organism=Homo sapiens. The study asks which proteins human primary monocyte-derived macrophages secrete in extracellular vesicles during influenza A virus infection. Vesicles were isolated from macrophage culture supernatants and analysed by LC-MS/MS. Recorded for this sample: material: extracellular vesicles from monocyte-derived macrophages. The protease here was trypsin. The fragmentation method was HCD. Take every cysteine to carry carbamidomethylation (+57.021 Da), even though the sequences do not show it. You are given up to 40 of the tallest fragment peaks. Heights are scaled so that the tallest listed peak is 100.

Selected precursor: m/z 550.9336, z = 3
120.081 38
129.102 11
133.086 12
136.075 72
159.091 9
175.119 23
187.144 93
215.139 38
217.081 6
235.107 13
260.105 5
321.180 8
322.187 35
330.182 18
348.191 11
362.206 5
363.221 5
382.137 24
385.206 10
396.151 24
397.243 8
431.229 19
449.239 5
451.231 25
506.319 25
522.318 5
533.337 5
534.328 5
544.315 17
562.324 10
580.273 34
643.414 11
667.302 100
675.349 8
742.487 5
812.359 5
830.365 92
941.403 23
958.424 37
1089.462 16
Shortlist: {"TLFSLMQYSEEFR": 0.99}
Mods: none | Molecular formula: C75H111N17O23S | Error: +1.8 ppm | Explained intensity: 82% | Source protein: Integrin alpha-M (ITGAM, P11215) | Protein positions: 185-197 | Species: Homo sapiens | Stretches of unproven order: T1-L2
What each peak is: 120.08 imm. F, 136.08 imm. Y, 175.12 y1, 187.14 a2, 215.14 b2, 217.08 int(SE), 235.11 int(FS), 260.11 int(MQ), 322.19 y2, 330.18 int(LFS-H2O), 348.19 int(LFS), 362.21 b3, 431.23 b4-H2O, 449.24 b4, 451.23 y3, 534.33 a5, 544.32 b5-H2O, 562.32 b5, 580.27 y4, 667.30 y5, 675.35 b6-H2O, 812.36 y6-H2O, 830.37 y6, 941.40 y7-NH3, 958.42 y7, 1089.46 y8